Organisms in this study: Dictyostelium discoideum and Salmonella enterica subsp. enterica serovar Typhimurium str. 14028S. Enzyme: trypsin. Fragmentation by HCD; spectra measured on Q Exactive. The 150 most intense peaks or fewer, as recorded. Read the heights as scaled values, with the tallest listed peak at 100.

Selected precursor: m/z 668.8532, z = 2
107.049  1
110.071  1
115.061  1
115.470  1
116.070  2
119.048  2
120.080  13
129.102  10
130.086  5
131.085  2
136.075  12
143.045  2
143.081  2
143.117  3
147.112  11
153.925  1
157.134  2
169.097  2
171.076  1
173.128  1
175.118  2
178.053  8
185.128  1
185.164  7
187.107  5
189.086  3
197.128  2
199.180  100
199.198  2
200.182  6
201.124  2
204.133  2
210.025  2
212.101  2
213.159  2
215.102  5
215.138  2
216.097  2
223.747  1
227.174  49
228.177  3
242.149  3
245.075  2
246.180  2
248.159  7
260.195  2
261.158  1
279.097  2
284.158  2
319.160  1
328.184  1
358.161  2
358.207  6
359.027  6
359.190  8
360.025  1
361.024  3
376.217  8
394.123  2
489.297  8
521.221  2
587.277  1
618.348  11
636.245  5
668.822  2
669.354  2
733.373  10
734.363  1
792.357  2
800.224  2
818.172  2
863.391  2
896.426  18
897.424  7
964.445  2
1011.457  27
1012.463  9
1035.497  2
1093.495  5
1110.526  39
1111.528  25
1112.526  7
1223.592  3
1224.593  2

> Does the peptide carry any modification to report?
No modification to report.

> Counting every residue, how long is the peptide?
The peptide is 11 residues long.

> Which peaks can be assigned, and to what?
129.102 = y1-H2O | 130.086 = y1-NH3 | 136.075 = Y immonium | 147.112 = y1 | 185.164 = IV-CO internal | 187.107 = VD-CO internal | 199.180 = a2 | 200.182 = a2 isotope | 213.159 = IV internal | 215.102 = VD internal | 227.174 = b2 | 228.177 = b2 isotope | 242.149 = LQ internal | 245.075 = DE internal | 248.159 = y2 | 279.097 = DY internal | 328.184 = IVD internal | 358.161 = DEL internal | 358.207 = y3-H2O | 359.190 = y3-NH3 | 376.217 = y3 | 394.123 = DYD internal | 489.297 = y4 | 521.221 = YDEL internal | 618.348 = y5 | 733.373 = y6 | 896.426 = y7 | 897.424 = y7 isotope | 1011.457 = y8 | 1012.463 = y8 isotope | 1093.495 = y9-NH3 | 1110.526 = y9 | 1111.528 = y9 isotope | 1112.526 = y9 2nd isotope

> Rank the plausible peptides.
IIVDYDELQTK, probability 99%

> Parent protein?
Ribosomal RNA-processing protein 7 C-terminal domain-containing protein (DDB_G0269830, Q55D06, Dictyostelium discoideum), residues 389 to 399.